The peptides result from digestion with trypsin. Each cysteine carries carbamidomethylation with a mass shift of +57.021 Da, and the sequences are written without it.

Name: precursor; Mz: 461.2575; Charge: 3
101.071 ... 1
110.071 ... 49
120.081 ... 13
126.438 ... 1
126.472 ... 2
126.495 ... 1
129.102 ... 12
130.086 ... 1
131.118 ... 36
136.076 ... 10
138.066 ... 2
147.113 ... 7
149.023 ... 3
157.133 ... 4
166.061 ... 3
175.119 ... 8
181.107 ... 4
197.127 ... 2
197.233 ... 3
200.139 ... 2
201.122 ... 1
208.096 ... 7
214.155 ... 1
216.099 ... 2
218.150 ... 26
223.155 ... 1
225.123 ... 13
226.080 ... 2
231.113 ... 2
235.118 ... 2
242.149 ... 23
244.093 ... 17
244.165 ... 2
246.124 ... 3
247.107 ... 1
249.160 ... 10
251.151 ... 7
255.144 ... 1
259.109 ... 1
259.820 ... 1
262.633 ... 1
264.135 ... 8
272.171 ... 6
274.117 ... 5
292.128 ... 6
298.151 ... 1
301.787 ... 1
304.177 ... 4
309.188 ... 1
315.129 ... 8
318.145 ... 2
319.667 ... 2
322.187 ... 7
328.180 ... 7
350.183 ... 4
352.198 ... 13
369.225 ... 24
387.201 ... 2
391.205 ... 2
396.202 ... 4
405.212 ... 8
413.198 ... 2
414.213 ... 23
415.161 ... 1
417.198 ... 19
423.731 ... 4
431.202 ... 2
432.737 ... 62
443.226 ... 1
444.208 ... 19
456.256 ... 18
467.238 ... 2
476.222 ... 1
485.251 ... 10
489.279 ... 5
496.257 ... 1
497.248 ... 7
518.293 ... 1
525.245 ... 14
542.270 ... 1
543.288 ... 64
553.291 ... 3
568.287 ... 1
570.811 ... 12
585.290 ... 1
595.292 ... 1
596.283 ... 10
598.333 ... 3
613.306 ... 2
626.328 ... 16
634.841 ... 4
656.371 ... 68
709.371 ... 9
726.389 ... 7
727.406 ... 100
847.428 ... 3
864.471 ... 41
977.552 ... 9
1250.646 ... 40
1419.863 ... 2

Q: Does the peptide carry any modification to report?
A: None.

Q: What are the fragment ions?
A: 175.12 = y1 +R; 272.17 = y2 +P; 369.23 = y3 +P; 456.26 = y4 +S; 543.29 = y5 +S; 656.37 = y6 +L; 727.41 = y7 +A; 864.47 = y8 +H; 432.74 = y8(2+); 977.55 = y9 +I; 489.28 = y9(2+); 570.81 = y10(2+) +Y; 634.84 = y11(2+) +Q; 242.15 = b2 +LQ; 405.21 = b3 +Y; 518.29 = b4 +I; 328.18 = b5(2+) +H; 726.39 = b6 +A; 255.14 = y2-NH3; 352.20 = y3-NH3; 423.73 = y8-H2O(2+); 626.33 = y11-NH3(2+); 225.12 = b2-NH3; 387.20 = b3-H2O; 319.67 = b5-NH3(2+); 709.37 = b6-NH3; 214.16 = a2; 201.12 = internal-LS; 223.16 = internal-IH-CO; 251.15 = internal-IH; 264.14 = internal-QY-CO; 292.13 = internal-QY; 322.19 = internal-IHA; 414.21 = internal-YIH; 485.25 = internal-YIHA; 542.27 = internal-QYIH; 101.07 = imm Q; 110.07 = imm H; 136.08 = imm Y

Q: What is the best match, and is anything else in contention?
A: LQYIHALSSPPR - 99%

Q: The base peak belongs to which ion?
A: m/z: 727.406 | Ion: y7 | Description: the last 7 residues (ALSSPPR), charge 1+